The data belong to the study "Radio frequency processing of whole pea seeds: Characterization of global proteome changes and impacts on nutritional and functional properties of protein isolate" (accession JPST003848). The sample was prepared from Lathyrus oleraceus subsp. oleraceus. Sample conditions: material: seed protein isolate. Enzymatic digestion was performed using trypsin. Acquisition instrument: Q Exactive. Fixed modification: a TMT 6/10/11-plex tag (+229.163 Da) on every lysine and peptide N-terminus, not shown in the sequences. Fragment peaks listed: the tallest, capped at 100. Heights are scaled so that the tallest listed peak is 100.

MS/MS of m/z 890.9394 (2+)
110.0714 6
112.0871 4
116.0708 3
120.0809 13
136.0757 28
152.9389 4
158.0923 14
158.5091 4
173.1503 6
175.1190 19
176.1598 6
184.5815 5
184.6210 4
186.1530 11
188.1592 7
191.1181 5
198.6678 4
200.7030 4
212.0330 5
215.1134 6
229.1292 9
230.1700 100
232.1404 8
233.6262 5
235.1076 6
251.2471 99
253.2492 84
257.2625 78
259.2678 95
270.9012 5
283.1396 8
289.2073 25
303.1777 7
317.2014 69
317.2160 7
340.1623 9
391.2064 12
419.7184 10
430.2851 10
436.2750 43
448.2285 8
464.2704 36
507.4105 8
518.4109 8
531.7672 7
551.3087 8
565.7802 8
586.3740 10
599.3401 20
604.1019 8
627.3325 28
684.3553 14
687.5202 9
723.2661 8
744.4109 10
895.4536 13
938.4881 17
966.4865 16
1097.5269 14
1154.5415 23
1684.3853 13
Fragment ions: {"175.1190": "y1 +R", "232.1404": "y2 +G", "303.1777": "y3 +A", "1097.5269": "y11", "1154.5415": "y12 +G", "317.2014": "b1 +S", "464.2704": "b2 +F", "627.3325": "b3 +Y", "684.3553": "b4 +G", "895.4536": "b7 +PGG", "966.4865": "b8 +A", "158.0923": "y1-NH3", "215.1134": "y2-NH3", "289.2073": "a1", "436.2750": "a2", "599.3401": "a3", "938.4881": "a8", "283.1396": "internal PGGA", "112.0871": "imm(R-NH3)", "120.0809": "imm(F)", "136.0757": "imm(Y)", "230.1700": "intact tag"}
Peptide: SFYGPGGAYAMFAGR [secure]
Modified residues: only the fixed ones
Molecular formula: C80[13C]4H118N19[15N]O21S
Theoretical neutral mass: 1779.8606 Da
Precursor mass error: +2.1 ppm
Source protein: Bifunctional protein GlmU (KIW84_051138, A0A9D4WLX3)
Position in protein: 36-50
Measured neutral mass: 1779.864 Da